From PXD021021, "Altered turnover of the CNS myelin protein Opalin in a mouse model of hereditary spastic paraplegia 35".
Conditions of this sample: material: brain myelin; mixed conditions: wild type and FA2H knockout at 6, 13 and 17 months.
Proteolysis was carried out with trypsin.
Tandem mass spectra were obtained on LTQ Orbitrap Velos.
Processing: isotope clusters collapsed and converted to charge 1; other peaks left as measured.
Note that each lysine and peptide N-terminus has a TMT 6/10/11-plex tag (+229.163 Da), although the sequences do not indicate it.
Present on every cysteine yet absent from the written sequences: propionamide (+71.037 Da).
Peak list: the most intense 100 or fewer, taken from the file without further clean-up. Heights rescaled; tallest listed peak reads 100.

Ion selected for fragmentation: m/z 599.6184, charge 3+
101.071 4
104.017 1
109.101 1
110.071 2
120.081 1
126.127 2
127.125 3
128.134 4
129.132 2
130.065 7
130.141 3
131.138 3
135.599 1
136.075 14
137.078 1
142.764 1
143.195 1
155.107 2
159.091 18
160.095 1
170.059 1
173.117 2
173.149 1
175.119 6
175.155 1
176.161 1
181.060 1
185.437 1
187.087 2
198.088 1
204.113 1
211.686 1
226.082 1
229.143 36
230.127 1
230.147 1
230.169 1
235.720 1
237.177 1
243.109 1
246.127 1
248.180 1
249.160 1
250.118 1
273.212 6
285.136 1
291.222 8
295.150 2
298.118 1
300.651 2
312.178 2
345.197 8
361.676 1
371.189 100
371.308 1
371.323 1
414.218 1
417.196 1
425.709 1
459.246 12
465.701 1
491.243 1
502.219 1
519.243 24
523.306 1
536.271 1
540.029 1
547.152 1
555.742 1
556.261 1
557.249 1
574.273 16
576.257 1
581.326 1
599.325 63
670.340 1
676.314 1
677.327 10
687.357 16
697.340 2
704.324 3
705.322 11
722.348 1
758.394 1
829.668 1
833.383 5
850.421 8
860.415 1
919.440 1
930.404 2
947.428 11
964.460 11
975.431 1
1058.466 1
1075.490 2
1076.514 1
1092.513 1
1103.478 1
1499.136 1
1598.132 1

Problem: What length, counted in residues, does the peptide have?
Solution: It contains 11 residues.

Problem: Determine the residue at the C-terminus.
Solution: It is arginine (R).

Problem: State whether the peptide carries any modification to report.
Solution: Affirmative: deamidation on N1.

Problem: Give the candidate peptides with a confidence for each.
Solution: N(deam)CWQNYLDFHR [99%]

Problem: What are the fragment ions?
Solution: 101.07 (Imm-Q), 110.07 (Imm-H), 120.08 (Imm-F), 126.13 (reporter ion), 127.13 (reporter ion), 128.13 (reporter ion), 129.13 (reporter ion), 130.14 (reporter ion), 131.14 (reporter ion), 136.08 (Imm-Y), 137.08 (Imm-Y isotope), 159.09 (Imm-W), 160.10 (Imm-W isotope), 175.12 (y1+), 230.13 (y3++), 230.17 (tag ion), 243.11 (QN internal), 285.14 (FH internal), 295.15 (y2-NH3+), 312.18 (y2+), 345.20 (b1+), 417.20 (y6-NH3++), 459.25 (y3+), 491.24 (a2+), 502.22 (b2-NH3+), 519.24 (b2+), 556.26 (y4-H2O+), 557.25 (y4-NH3+), 574.27 (y4+), 677.33 (a3+), 687.36 (y5+), 705.32 (b3+), 833.38 (b4+), 850.42 (y6+), 930.40 (b5-NH3+), 947.43 (b5+), 964.46 (y7+), 1075.49 (y8-NH3+), 1092.51 (y8+)

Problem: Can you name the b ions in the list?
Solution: b1, b2, b3, b4 and b5.

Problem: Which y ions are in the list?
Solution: y1, y2, y3, y4, y5, y6, y7 and y8.

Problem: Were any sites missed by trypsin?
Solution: Zero.